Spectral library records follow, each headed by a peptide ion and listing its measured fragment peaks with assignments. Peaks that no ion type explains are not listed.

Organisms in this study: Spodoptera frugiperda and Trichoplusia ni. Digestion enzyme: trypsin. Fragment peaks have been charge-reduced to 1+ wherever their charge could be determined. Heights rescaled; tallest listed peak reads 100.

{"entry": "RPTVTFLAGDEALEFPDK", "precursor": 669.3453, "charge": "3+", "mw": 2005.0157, "Mz": [1258.661, 1191.558, 1187.595, 1120.514, 1063.497, 1058.568, 948.466, 943.534, 886.509, 858.516, 819.420, 815.477, 787.487, 748.391, 702.394, 635.304, 617.289, 594.301, 555.328, 537.316, 529.786, 506.258, 466.232, 454.277, 443.761, 408.244, 359.193, 342.696, 314.173, 262.140, 245.077, 244.092, 237.134, 147.113, 130.086, 120.081], "I": [10, 18, 5, 27, 9, 31, 15, 9, 27, 5, 23, 63, 20, 28, 100, 25, 9, 4, 17, 9, 3, 37, 5, 3, 4, 9, 58, 5, 3, 5, 4, 5, 23, 9, 3, 20], "ion": ["b12", "y11", "b11", "y10", "y9", "b10", "y8", "b9", "b8", "a8", "y7", "b7", "a7", "y6", "b6", "y5", "y5-H2O", "b11 2+", "b5", "b5-H2O", "b10 2+", "y4", "y8-NH3 2+", "b4", "b8 2+", "b7 2+", "y3", "b6-H2O 2+", "int. EAL", "y2", "int. DE", "int. AGD", "b2-NH3", "y1", "y1-NH3", "immonium F"]}
Estimated confidence: very strong, 99%